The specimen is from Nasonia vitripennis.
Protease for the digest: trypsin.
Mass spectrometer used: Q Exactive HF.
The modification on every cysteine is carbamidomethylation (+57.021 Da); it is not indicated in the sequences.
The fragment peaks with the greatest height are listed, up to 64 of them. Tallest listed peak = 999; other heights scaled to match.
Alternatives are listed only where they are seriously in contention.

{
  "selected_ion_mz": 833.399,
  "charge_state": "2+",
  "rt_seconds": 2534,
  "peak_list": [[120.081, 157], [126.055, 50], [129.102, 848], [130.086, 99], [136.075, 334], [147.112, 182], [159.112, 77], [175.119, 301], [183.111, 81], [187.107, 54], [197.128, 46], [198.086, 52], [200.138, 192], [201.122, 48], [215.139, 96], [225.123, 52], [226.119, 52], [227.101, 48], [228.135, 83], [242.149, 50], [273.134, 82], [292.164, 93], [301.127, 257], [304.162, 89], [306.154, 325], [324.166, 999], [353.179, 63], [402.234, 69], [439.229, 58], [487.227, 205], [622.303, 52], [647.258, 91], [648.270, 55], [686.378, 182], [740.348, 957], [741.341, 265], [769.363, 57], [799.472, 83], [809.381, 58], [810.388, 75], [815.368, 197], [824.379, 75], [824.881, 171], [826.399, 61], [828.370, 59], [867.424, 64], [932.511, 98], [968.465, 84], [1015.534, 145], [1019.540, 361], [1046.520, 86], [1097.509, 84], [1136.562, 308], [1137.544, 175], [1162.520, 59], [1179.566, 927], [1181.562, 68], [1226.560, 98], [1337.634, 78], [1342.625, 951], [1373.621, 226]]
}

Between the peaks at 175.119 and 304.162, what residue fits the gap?
Between the peaks lies a gap of 129.043, matching glutamate (E), for which the residue mass is 129.043.

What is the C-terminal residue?
Arginine, written R.

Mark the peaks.
y1 +R = 175.119, y2 +E = 304.162, y8 = 932.511, y9 +S = 1019.540, y10 +C = 1179.566, y11 +Y = 1342.625, y12++ +H = 740.348, b2 +SV = 187.107, b3 +H = 324.166, b4 +Y = 487.227, b5 +C = 647.258, y10-NH3 = 1162.520, b3-H2O = 306.154, a2 = 159.112, parent-H2O++ = 824.379, parent-NH3++ = 824.881, internal-VT-H2O = 183.111, internal-VT = 201.122, internal-HY-CO = 273.134, internal-HY = 301.127, Y immonium = 136.075

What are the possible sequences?
SVHYCSVTESIVER
Estimated confidence: almost certain
Likely also present: YKFEETSQAFDTAK, charge 2, m/z 832.89; its peaks: y1 = 147.112, b2 = 292.164, y8 = 867.424, y9 = 968.465, y10 = 1097.509, y11 = 1226.560, y12 = 1373.621